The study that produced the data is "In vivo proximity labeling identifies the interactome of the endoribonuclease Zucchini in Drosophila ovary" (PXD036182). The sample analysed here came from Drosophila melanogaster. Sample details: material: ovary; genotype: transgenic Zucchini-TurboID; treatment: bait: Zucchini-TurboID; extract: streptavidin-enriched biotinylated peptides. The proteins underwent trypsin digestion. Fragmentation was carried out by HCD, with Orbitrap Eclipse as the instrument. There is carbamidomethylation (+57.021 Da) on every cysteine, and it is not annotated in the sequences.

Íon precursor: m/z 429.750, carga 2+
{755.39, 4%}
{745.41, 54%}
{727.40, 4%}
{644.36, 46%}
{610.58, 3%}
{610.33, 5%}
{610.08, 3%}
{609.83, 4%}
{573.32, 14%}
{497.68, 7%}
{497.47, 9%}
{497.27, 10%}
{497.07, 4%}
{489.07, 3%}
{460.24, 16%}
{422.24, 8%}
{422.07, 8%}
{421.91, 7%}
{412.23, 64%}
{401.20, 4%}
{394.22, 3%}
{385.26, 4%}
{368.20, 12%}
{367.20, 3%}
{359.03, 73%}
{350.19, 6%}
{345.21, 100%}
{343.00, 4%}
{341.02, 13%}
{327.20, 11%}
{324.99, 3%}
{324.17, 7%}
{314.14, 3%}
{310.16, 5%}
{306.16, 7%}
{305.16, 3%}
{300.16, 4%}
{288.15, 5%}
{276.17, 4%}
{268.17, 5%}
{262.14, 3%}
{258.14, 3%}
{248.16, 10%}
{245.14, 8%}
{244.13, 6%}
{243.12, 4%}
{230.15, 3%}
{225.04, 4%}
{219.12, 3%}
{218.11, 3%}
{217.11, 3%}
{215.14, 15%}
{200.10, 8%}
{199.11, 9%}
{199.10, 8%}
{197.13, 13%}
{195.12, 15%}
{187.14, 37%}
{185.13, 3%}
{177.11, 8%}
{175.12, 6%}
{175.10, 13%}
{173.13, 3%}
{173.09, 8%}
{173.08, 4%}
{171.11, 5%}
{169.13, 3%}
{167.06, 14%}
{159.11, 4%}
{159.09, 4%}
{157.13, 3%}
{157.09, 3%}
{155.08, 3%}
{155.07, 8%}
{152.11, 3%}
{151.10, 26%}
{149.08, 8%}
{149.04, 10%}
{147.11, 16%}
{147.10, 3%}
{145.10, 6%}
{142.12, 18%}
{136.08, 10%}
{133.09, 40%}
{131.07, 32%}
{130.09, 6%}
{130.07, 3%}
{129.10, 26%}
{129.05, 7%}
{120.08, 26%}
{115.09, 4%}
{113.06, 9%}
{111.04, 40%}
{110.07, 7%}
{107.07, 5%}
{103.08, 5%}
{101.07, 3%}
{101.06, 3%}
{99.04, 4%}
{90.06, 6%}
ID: ITALDPTK
Probability: 99%
Not ruled out: n/a
PTMs: none; Chemical formula: C38H67N9O13; Monoisotopic mass: 857.4858 Da; Share of listed intensity explained: 34%; Backbone bonds with an ion: 7 of 7; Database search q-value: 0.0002; Neutral mass: 857.485 Da; Stretches of unproven order: none
Fragment assignments:
y1 147.11
y2 248.16
y3 345.21
y4 460.24
y5 573.32
y6 644.36
y7 745.41
b2 215.14
y1-18 129.10
y1-17 130.09
y2-18 230.15
y3-18 327.20
y7-18 727.40
b2-18 197.13
b3-18 268.17
a2 187.14
internal ALD 300.16
internal DPT 314.14
internal TALD 401.20